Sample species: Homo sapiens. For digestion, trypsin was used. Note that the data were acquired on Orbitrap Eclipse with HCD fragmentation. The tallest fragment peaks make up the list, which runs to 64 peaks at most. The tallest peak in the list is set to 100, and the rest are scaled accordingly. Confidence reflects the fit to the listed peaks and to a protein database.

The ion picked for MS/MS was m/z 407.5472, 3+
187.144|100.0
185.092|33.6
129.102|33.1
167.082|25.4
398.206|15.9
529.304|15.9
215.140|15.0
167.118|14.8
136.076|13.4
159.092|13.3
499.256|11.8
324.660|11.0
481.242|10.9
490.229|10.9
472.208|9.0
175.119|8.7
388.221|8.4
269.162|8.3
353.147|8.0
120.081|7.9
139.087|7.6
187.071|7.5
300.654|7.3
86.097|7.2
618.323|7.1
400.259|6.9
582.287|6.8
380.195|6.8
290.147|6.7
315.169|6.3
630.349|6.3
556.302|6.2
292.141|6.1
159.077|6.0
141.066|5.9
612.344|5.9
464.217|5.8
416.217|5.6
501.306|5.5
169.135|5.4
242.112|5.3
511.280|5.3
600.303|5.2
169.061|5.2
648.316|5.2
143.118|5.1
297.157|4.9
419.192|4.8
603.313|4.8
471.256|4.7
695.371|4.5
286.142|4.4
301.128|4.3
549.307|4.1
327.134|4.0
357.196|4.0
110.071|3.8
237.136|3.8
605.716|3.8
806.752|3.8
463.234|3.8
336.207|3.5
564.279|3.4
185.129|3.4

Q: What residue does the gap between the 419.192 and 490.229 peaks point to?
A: Observed 71.037, residue mass 71.037, matched to alanine (A).

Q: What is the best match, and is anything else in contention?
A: KGEVGFLAEDR - confident

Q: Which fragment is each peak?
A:
- 86.097: imm. L/I
- 120.081: imm. F
- 175.119: y1
- 290.147: y2
- 297.157: b3-H2O
- 315.169: b3
- 419.192: y3
- 471.256: b5
- 472.208: y4-H2O
- 490.229: y4
- 603.313: y5
- 618.323: b6

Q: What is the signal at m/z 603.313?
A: The identity of the m/z 603.313 peak is y5: the last 5 residues (LAEDR), charge 1+.

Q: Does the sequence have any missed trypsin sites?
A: The missed-cleavage count is 1, with no cut after K1.

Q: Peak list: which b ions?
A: b3, b5 and b6.